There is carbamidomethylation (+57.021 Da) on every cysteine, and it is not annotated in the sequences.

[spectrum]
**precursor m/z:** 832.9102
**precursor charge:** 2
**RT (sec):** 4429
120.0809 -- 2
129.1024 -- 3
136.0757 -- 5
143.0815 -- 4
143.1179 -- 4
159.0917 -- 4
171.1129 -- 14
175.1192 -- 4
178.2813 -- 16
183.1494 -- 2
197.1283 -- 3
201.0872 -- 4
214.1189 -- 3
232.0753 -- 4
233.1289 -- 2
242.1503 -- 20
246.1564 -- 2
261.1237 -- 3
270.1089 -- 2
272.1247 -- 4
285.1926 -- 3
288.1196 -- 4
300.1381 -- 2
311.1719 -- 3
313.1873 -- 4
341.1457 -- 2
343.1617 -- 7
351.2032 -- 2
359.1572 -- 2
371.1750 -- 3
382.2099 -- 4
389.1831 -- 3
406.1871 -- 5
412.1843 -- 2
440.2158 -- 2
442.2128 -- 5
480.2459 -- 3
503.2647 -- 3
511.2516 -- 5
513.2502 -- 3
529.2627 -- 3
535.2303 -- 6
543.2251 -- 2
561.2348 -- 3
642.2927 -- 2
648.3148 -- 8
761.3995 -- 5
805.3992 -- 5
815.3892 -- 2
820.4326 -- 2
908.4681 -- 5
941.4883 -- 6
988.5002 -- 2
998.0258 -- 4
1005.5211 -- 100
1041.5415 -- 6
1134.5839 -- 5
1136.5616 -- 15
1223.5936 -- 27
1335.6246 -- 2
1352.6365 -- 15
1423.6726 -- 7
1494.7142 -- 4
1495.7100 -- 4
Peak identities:
m/z 175.1192: y1
m/z 246.1564: y2
m/z 406.1871: y3
m/z 535.2303: y4
m/z 648.3148: y5
m/z 761.3995: y6
m/z 908.4681: y7
m/z 1005.5211: y8
m/z 503.2647: y8 2+
m/z 1136.5616: y9
m/z 1223.5936: y10
m/z 1352.6365: y11
m/z 1423.6726: y12
m/z 1494.7142: y13
m/z 171.1129: b2
m/z 242.1503: b3
m/z 313.1873: b4
m/z 529.2627: b6
m/z 988.5002: y8-NH3
m/z 511.2516: b6-H2O
m/z 642.2927: b7-H2O
m/z 143.1179: a2
m/z 285.1926: a4
m/z 143.0815: AA internal
m/z 201.0872: AE internal
m/z 214.1189: AAA internal
m/z 232.0753: CA internal
m/z 270.1089: AES-H2O internal
m/z 272.1247: AAE internal
m/z 288.1196: AES internal
m/z 343.1617: AAAE internal
m/z 359.1572: AAES internal
m/z 120.0809: Imm-F
m/z 1495.7100: y13 isotope
ID: VAAAESMPFLLECAR
ID confidence: 0.99
PTMs: only the fixed ones
Molecular formula: C72H117N19O22S2
Monoisotopic mass: 1663.8062 Da
Error: -0.2 ppm
Matched intensity: 74%
Bond coverage: 13 of 14
Source protein: Ran-binding protein 6 (RANBP6, O60518)
Protein's organism: Homo sapiens
Precursor neutral mass: 1663.806 Da
Order taken from the database: V1-A2

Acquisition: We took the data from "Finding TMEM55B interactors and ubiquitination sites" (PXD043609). The sample derives from Homo sapiens. Proteins were subjected to digestion with trypsin. Which instrument and fragmentation? Orbitrap Fusion Lumos and HCD.